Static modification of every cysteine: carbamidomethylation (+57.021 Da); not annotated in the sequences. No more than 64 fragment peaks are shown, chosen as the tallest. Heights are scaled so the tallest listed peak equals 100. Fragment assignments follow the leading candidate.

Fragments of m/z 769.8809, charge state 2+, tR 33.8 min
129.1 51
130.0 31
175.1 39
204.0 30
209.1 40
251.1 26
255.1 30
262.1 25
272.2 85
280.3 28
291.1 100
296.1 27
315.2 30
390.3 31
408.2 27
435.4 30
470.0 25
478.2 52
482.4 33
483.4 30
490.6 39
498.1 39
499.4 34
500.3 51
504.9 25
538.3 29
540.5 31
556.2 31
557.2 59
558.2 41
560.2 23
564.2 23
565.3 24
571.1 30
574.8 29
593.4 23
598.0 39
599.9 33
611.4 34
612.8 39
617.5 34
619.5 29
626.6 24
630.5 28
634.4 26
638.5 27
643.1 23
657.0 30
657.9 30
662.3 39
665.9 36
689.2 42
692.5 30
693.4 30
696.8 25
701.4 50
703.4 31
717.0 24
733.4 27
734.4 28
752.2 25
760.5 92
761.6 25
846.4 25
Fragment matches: 175.1 y1; 209.1 b2; 262.1 b3-H2O; 280.3 b3; 504.9 b9++; 564.2 b5; 630.5 y11++; 662.3 y6; 665.9 y12++; 693.4 b6; 701.4 y13++; 846.4 y8
Candidates, best first:
1) HAAFHEALMTSPAR	confident, 98%
Precursor error: +0.8 ppm
Explained intensity: 18%
Observed mass: 1537.747 Da
Order not shown by the fragments: F4-H5, A7-L8, T10-A13

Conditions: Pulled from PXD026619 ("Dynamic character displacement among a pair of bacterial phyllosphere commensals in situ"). Organisms in this study: Rhizobium sp. Leaf68 and Sphingomonas sp. Leaf257. Enzyme: trypsin. Run on Orbitrap Fusion, fragmented with HCD. MS2 resolution: low (0.5 m/z tolerance).